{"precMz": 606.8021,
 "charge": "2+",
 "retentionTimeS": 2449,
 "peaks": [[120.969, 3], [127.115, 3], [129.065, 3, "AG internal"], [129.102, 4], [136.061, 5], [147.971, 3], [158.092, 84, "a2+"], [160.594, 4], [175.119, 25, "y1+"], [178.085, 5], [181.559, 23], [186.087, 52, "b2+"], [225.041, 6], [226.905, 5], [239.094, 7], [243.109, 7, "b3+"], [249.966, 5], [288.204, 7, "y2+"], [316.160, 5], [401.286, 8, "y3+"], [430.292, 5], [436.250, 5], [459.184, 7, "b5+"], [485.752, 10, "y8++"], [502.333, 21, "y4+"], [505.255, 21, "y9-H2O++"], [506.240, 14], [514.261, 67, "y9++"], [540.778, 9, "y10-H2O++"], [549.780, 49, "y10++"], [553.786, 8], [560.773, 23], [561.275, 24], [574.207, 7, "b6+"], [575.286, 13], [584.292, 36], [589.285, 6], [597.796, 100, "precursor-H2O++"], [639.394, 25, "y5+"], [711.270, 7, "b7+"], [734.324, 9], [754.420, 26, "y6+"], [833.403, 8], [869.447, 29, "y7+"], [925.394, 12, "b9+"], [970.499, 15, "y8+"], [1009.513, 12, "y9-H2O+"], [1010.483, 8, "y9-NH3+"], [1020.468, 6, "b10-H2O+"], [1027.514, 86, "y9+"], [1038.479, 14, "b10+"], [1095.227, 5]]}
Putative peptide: (+57.02)-GAGTDDHTLIR
Conf.: 0.85
Could also be: -
Calculated monoisotopic mass: 1211.5895 Da
Cleavages seen: 10 of 10
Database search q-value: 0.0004
Protein: Annexin A5 (Anxa5, P48036)
Residues whose order the peaks leave open: none

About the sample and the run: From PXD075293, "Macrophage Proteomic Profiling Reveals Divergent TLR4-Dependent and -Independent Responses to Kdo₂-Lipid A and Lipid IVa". Organism: Mus musculus. Experimental condition: strain: immortalized bone-marrow-derived macrophages (iBMDM); material: cells; genotype: wild type; treatment: Pam3CSK4 priming then transfected Kdo2-lipid A (double stimulation); time: 6 h priming then 24 h transfection. The protease here was trypsin. Instrument: LTQ Orbitrap Elite; fragmentation: HCD.